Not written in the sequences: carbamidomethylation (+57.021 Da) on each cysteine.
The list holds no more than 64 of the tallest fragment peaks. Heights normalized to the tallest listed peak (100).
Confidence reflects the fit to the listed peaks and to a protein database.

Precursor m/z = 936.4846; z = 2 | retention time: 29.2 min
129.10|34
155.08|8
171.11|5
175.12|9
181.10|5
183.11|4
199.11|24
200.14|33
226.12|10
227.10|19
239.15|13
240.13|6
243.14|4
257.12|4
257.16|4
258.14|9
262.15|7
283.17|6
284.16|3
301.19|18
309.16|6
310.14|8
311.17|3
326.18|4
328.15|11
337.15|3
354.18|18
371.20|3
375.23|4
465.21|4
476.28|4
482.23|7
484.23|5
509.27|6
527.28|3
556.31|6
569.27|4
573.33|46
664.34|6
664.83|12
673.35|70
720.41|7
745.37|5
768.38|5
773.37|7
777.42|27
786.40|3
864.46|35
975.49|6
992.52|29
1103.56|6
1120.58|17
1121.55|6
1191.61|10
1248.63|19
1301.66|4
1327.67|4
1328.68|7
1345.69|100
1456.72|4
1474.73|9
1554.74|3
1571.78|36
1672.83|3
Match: AKTPEPGAQQSGFPTLSR - 99%
PTMs: none
Elemental formula: C81H130N24O27
Explained intensity: 82%
Bonds covered: 15 of 17
Fragment matches: 175.12 y1, 262.15 y2, 375.23 y3, 476.28 y4, 573.33 y5, 777.42 y7, 864.46 y8, 992.52 y9, 1120.58 y10, 1191.61 y11, 1248.63 y12, 1345.69 y13, 673.35 y13^2, 1474.73 y14, 1571.78 y15, 786.40 y15^2, 1672.83 y16, 200.14 b2, 301.19 b3, 527.28 b5, 556.31 y5-17, 975.49 y9-17, 1103.56 y10-17, 1327.67 y13-18, 664.83 y13-17^2, 1456.72 y14-18, 1554.74 y15-17, 183.11 b2-17, 283.17 b3-18, 284.16 b3-17, 509.27 b5-18, 155.08 int PG, 171.11 int TP-28, 181.10 int TP-18, 199.11 int TP, 226.12 int PGA, 227.10 int PE, 257.12 int QQ, 310.14 int TPE-18, 328.15 int TPE, 354.18 int PGAQ, 482.23 int PGAQQ, 569.27 int PGAQQS

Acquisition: Conditions of this sample: run type: standard. Fragmentation used: HCD. No biological sample was used; the peptides were synthesised.